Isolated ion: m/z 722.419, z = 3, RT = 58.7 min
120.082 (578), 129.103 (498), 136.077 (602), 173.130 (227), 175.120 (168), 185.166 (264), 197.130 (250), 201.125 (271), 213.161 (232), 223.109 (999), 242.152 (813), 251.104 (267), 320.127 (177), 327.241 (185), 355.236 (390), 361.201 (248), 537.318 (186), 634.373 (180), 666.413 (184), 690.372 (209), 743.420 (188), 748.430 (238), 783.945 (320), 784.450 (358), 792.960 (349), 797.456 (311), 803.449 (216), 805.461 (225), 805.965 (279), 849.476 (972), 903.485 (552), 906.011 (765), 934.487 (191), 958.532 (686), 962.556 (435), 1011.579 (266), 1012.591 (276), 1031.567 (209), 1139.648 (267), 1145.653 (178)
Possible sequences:
  AAVIIMAVEKQTLMQHILR, probability 99%
Backbone bonds with an ion: 11 of 18; Taxon: Homo sapiens; Measured neutral mass: 2164.235 Da
Peak identities:
175.12 → y1 +R
666.41 → y5
797.46 → y6 +M
1011.58 → y8 +TL
1139.65 → y9 +Q
634.37 → y10++ +K
748.43 → y12++ +VE
783.95 → y13++ +A
849.48 → y14++ +M
906.01 → y15++ +I
962.56 → y16++ +I
242.15 → b3 +AAV
355.24 → b4 +I
805.46 → b15-H2O++
327.24 → a4
784.45 → y13++ 13C
805.97 → b15-H2O++ 13C
1012.59 → y8 13C

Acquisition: The sample was sourced from Homo sapiens. Digest: trypsin. MS/MS fragmentation: HCD.